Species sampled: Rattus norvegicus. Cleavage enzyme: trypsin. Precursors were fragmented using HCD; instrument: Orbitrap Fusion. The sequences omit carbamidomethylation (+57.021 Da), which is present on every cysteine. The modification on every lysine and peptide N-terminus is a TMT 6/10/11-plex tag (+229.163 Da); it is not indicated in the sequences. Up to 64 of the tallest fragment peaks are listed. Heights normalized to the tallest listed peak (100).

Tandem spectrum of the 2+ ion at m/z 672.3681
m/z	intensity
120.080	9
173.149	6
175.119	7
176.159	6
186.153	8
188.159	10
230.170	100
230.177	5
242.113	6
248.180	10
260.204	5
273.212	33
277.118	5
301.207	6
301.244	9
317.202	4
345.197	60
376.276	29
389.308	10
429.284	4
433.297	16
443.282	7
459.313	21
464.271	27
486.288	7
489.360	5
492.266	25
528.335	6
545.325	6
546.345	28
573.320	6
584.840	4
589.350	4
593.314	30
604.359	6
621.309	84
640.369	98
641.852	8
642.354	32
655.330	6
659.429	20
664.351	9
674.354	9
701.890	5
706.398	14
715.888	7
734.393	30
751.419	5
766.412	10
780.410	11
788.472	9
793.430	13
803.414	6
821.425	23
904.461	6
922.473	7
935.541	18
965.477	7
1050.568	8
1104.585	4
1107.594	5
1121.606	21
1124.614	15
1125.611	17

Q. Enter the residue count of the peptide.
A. Number of residues: 7.

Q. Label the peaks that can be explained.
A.
| m/z | ion |
|---|---|
| 376.276 | y1 |
| 345.197 | b1 |
| 492.266 | b2 |
| 621.309 | b3 |
| 734.393 | b4 |
| 821.425 | b5 |
| 459.313 | y2-CH4SO |
| 546.345 | y3-CH4SO |
| 659.429 | y4-CH4SO |
| 706.398 | y4-NH3 |
| 788.472 | y5-CH4SO |
| 935.541 | y6-CH4SO |
| 803.414 | b5-H2O |
| 904.461 | b6-CH4SO |
| 317.202 | a1 |
| 464.271 | a2 |
| 593.314 | a3 |
| 793.430 | a5 |
| 640.369 | parent-CH4SO(2+) |
| 120.080 | Imm-F |
| 230.170 | tag ion |

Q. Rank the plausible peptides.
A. DFELSM(ox)K
Conf.: very high
Lower-ranked matches: none in contention

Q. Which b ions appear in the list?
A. b1, b2, b3, b4 and b5.

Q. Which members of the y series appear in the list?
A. y1.

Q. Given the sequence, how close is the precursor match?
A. Compared with the calculated m/z (672.3677), the error amounts to +0.6 ppm.